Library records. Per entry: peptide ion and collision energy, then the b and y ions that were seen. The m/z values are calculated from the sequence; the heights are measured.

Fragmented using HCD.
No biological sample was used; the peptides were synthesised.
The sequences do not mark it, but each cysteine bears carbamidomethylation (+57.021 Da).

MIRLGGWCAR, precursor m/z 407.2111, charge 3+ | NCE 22
(819.393, 11) = y7
(814.439, 29) = b7
(706.309, 20) = y6
(649.287, 23) = y5
(628.360, 95) = b6
(592.266, 31) = y4
(571.338, 41) = b5
(544.793, 1000) = y9^2+
(514.317, 7) = b4
(488.251, 475) = y8^2+
(487.739, 6) = b8^2+
(410.200, 3) = y7^2+
(407.723, 72) = b7^2+
(406.187, 265) = y3
(401.233, 15) = b3
(353.658, 3) = y6^2+
(325.147, 14) = y5^2+
(314.684, 10) = b6^2+
(296.637, 26) = y4^2+
(286.173, 6) = b5^2+
(257.662, 7) = b4^2+
(246.156, 69) = y2
(245.132, 27) = b2
(203.597, 26) = y3^2+
(201.120, 10) = b3^2+
(175.119, 25) = y1

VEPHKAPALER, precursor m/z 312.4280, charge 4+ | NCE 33
(784.468, 31) = y7
(662.362, 35) = b6
(656.373, 73) = y6
(591.325, 11) = b5
(585.336, 139) = y5
(488.283, 287) = y4
(463.230, 13) = b4
(461.267, 35) = y8^2+
(417.246, 574) = y3
(340.198, 13) = y9^3+
(331.685, 11) = b6^2+
(304.162, 1000) = y2
(293.171, 73) = y5^2+
(232.119, 14) = b4^2+
(229.118, 194) = b2
(221.459, 8) = b6^3+
(209.126, 27) = y3^2+
(175.119, 719) = y1

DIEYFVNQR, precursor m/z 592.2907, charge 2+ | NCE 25
(1009.463, 6) = b8
(955.463, 937) = y7
(826.421, 1000) = y6
(767.361, 49) = b6
(668.293, 101) = b5
(663.357, 950) = y5
(534.777, 17) = y8^2+
(521.224, 233) = b4
(516.289, 542) = y4
(478.235, 116) = y7^2+
(417.220, 517) = y3
(413.714, 50) = y6^2+
(358.161, 654) = b3
(332.182, 68) = y5^2+
(303.178, 76) = y2
(229.118, 703) = b2
(175.119, 52) = y1

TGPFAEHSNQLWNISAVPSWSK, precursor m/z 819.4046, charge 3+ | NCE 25
(1482.676, 33) = b13
(1368.633, 80) = b12
(1274.653, 126) = y11
(1182.554, 357) = b11
(1155.551, 15) = b21^2+
(1149.569, 14) = y20^2+
(1101.042, 18) = y19^2+
(1088.573, 331) = y10
(1069.470, 152) = b10
(974.531, 243) = y9
(941.411, 31) = b9
(927.468, 33) = y16^2+
(926.952, 27) = b17^2+
(877.418, 36) = b16^2+
(861.446, 1000) = y8
(841.900, 69) = b15^2+
(827.368, 13) = b8
(798.384, 416) = b14^2+
(774.414, 280) = y7
(741.842, 470) = b13^2+
(740.336, 21) = b7
(703.377, 178) = y6
(684.820, 181) = b12^2+
(637.830, 44) = y11^2+
(604.309, 739) = y5
(603.277, 14) = b6
(591.781, 226) = b11^2+
(535.239, 233) = b10^2+
(507.256, 20) = y4
(487.769, 16) = y9^2+
(420.224, 23) = y3
(256.129, 13) = b3
(234.145, 40) = y2
(159.076, 17) = b2
(147.113, 31) = y1

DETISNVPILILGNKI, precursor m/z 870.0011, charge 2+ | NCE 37
(1280.794, 115) = y12
(1193.762, 48) = y11
(1079.719, 62) = y10
(980.650, 573) = y9
(883.598, 22) = y8
(770.513, 170) = y7
(759.352, 115) = b7
(660.284, 31) = b6
(657.429, 213) = y6
(546.241, 48) = b5
(544.345, 552) = y5
(490.829, 9) = y9^2+
(459.209, 71) = b4
(431.261, 322) = y4
(374.240, 83) = y3
(346.124, 841) = b3
(260.197, 159) = y2
(245.077, 1000) = b2
(132.102, 4) = y1

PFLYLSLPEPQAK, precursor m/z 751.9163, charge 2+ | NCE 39
(1258.704, 12) = y11
(1145.620, 38) = y10
(982.557, 46) = y9
(869.473, 83) = y8
(782.441, 47) = y7
(721.392, 10) = b6
(703.390, 22) = y12^2+
(669.357, 384) = y6
(634.360, 31) = b5
(572.304, 42) = y5
(521.276, 69) = b4
(443.261, 1000) = y4
(358.213, 394) = b3
(346.208, 30) = y3
(245.128, 943) = b2
(218.150, 56) = y2
(147.113, 63) = y1

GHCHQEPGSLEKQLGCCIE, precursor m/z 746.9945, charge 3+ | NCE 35
(1232.511, 194) = b11
(1103.469, 109) = b10
(903.353, 68) = b8
(829.889, 72) = b15^2+
(749.278, 1000) = b6
(745.853, 63) = y13^2+
(744.836, 130) = b13^2+
(697.326, 128) = y12^2+
(620.236, 314) = b5
(616.759, 159) = b11^2+
(552.238, 93) = b10^2+
(495.696, 114) = b9^2+
(492.177, 248) = b4
(452.180, 64) = b8^2+
(423.669, 89) = b7^2+
(421.175, 108) = y3
(375.143, 286) = b6^2+
(355.118, 313) = b3
(310.622, 167) = b5^2+
(261.145, 142) = y2
(195.088, 358) = b2
(178.063, 175) = b3^2+
(148.060, 391) = y1